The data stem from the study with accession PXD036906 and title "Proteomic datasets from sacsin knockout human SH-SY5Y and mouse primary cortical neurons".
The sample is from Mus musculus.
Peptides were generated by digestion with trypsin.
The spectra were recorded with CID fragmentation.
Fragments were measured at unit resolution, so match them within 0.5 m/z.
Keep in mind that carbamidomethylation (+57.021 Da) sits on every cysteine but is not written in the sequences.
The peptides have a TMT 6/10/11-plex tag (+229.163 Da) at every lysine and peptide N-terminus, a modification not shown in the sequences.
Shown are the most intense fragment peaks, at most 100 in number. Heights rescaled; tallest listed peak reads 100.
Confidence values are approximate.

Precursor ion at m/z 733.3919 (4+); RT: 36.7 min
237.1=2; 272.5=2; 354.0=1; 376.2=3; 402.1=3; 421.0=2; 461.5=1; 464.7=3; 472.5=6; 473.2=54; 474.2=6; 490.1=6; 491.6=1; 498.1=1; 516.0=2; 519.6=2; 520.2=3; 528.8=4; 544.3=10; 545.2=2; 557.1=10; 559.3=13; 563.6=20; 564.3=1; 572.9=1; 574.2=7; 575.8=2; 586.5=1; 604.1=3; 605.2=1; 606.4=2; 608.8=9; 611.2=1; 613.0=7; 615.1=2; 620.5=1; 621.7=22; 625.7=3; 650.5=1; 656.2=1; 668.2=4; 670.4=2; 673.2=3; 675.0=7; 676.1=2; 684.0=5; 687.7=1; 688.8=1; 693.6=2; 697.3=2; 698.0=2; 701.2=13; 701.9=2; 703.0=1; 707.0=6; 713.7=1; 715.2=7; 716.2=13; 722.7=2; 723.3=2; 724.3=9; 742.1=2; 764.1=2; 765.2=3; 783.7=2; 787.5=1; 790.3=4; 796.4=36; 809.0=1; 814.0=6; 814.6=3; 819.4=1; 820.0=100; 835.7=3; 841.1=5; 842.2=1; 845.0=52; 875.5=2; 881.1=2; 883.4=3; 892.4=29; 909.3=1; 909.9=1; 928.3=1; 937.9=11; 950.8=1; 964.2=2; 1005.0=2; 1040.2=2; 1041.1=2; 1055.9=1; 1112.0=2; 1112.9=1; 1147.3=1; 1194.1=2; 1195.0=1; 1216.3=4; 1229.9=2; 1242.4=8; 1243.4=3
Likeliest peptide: EAEPANSQGEPSKPQASGYAPK (prob. 0.99)
Elemental formula: C119[13C]12H207N30[15N]3O42 | Precursor mass error: -0.2 ppm | Intensity explained: 48% | From protein: Adenomatous polyposis coli protein (Apc, Q61315) | Position in protein: 1988-2009 | Neutral mass: 2929.538 Da | Stretches of unproven order: E1-E3, P4-Q8, S12-K13, P14-Y19
Fragment assignments: 473.2 is y2 | 845.0 is y12^2 | 796.4 is y11^2 | 892.4 is b13^2 | 621.7 is b10^2 | 563.6 is y12^3 | 559.3 is b3 | 937.9 is y14^2 | 544.3 is y3 | 557.1 is b9^2 | 1242.4 is b10 | 574.2 is y9^2 | 474.2 is y2 iso1 | 402.1 is a2 | 1243.4 is b10 iso1 | 376.2 is y1 | 883.4 is b13-H2O^2 | 1194.1 is b19^2 | 545.2 is y3 iso1